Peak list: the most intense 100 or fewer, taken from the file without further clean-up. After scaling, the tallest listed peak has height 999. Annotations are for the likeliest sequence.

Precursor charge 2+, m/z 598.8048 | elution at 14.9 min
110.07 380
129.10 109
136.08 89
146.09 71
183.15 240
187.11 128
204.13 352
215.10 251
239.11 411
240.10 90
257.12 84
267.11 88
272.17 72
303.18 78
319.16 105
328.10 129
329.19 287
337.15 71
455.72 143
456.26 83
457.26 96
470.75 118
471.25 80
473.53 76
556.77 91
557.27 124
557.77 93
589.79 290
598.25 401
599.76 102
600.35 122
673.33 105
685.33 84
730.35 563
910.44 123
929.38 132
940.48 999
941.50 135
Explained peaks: 239.11 = b2-H2O, 240.10 = b2-NH3, 257.12 = b2, 303.18 = y2, 337.15 = b3-NH3, 470.75 = y9^2+, 471.25 = y9^2+ isotope, 589.79 = precursor-H2O^2+, 673.33 = y6, 730.35 = y7, 940.48 = y9
Suggested sequence: QQPLGPSGEQR (prob. 90%)
Mods: none; Formula: C49H81N17O18; Intensity explained: 41%; Bond coverage: 4 of 10

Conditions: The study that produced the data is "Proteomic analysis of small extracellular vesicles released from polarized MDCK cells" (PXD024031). Sample origin: Canis lupus familiaris. The peptides result from digestion with trypsin. Acquisition was done on Q Exactive.